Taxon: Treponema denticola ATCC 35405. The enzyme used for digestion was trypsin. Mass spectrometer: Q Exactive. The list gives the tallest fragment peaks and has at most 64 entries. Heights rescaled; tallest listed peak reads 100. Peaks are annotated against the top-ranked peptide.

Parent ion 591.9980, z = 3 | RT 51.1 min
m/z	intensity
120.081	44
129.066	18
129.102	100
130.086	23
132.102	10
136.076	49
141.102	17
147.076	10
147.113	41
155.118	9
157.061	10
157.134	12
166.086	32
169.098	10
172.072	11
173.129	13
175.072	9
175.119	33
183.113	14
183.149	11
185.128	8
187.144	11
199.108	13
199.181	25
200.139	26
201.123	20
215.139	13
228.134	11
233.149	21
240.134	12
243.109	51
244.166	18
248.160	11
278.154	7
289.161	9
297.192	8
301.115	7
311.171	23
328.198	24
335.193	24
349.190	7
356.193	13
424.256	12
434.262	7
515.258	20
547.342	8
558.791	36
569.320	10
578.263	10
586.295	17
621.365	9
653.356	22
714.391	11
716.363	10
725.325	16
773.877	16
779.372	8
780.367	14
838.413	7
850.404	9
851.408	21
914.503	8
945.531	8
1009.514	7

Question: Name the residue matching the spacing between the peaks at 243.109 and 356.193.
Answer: Between the peaks lies a gap of 113.084, matching leucine or isoleucine (L/I), for which the residue mass is 113.084.

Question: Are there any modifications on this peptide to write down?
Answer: Yes. Modification entry: oxidation on M10.

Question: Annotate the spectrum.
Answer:
- b2, 129.066
- y1-H2O, 129.102
- y1-NH3, 130.086
- y1, 147.113
- b3, 243.109
- y2, 248.160
- PAK internal, 297.192
- a4, 328.198
- y3, 335.193
- b4, 356.193
- y4, 434.262
- y5, 547.342
- y12^2, 653.356
- y9-CH4SO, 945.531
- y9, 1009.514

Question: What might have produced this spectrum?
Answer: AGNIIPAKEM(+15.99)SVLVSTK, confident